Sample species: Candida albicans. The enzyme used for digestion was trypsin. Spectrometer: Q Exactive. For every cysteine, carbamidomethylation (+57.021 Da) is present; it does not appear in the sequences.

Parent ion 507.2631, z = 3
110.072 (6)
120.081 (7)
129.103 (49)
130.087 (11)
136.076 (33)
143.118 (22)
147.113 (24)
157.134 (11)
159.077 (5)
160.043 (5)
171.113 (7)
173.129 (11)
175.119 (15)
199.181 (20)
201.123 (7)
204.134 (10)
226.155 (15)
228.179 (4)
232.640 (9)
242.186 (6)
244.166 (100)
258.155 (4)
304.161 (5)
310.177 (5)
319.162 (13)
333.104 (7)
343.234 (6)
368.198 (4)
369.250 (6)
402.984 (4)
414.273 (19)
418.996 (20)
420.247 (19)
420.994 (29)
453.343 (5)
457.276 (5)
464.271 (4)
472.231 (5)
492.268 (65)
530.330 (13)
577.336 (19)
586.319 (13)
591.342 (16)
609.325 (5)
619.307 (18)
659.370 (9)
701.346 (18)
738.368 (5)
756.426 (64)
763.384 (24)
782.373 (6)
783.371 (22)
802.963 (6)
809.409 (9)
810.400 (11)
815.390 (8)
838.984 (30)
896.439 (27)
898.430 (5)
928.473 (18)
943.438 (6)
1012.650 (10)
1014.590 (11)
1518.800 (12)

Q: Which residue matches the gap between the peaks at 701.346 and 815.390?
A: The peaks are 114.044 apart, matching asparagine (N) with residue mass 114.043.

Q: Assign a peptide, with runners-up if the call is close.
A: KLTGGEDNQYGIPK [0.99]

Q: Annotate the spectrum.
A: 147.113 y1 | 244.166 y2 | 414.273 y4 | 577.336 y5 | 242.186 b2 | 343.234 b3 | 457.276 b5 | 586.319 b6 | 701.346 b7 | 815.390 b8 | 472.231 b9^2+ | 129.103 y1-H2O | 130.087 y1-NH3 | 226.155 y2-H2O | 136.076 Imm-Y

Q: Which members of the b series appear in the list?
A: b2, b3, b5, b6, b7, b8 and b9.

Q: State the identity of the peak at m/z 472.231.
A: m/z 472.231 is labelled b9^2+, which refers to the first 9 residues (KLTGGEDNQ), charge 2+.

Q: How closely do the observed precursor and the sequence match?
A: With a calculated m/z of 507.2632, the error comes to -0.2 ppm.

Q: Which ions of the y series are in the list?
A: y1, y2, y4 and y5.